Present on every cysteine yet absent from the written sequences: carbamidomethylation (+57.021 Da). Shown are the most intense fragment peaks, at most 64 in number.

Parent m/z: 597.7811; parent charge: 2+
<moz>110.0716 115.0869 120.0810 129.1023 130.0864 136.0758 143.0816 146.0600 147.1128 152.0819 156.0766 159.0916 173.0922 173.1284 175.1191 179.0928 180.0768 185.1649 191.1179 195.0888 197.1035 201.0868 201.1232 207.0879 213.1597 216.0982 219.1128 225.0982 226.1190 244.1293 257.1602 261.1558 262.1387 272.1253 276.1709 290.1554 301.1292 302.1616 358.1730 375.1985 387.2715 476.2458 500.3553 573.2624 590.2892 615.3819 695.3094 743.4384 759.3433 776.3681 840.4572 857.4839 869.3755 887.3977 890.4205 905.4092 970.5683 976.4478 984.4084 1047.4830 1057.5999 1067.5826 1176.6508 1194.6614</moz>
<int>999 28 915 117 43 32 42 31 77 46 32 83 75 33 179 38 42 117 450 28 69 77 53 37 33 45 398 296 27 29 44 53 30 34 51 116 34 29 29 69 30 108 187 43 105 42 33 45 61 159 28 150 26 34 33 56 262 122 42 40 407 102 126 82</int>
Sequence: FAAEWNTNNK (almost certain, 99%)
Theoretical neutral mass: 1193.5465 Da
Intensity explained: 46%
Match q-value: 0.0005
Neutral mass: 1193.548 Da
Order not shown by the fragments: none
Peak identities: 115.0869 -> int AA-CO; 120.0810 -> F immonium; 129.1023 -> y1-H2O; 130.0864 -> y1-NH3; 143.0816 -> int AA; 147.1128 -> y1; 159.0916 -> W immonium; 173.0922 -> int AE-CO; 191.1179 -> a2; 201.0868 -> int AE; 216.0982 -> int NT; 219.1128 -> b2; 244.1293 -> y2-NH3; 261.1558 -> y2; 272.1253 -> int AAE; 301.1292 -> int WN; 358.1730 -> y3-NH3; 375.1985 -> y3; 476.2458 -> y4; 573.2624 -> y5-NH3; 590.2892 -> y5; 759.3433 -> y6-NH3; 776.3681 -> y6; 887.3977 -> y7-H2O; 905.4092 -> y7; 976.4478 -> y8; 1047.4830 -> y9

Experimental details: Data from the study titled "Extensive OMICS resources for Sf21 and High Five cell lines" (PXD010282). The study covers Spodoptera frugiperda and Trichoplusia ni. The sample: strain: Sf21; material: cells; extract: tryptic peptides, high pH reversed-phase prefractionated; method: MaxQuant Andromeda peak list, HCD FTMS. For digestion, trypsin was used. These are deconvoluted peaks, so an ion of higher charge, the precursor included, can appear at its 1+ m/z.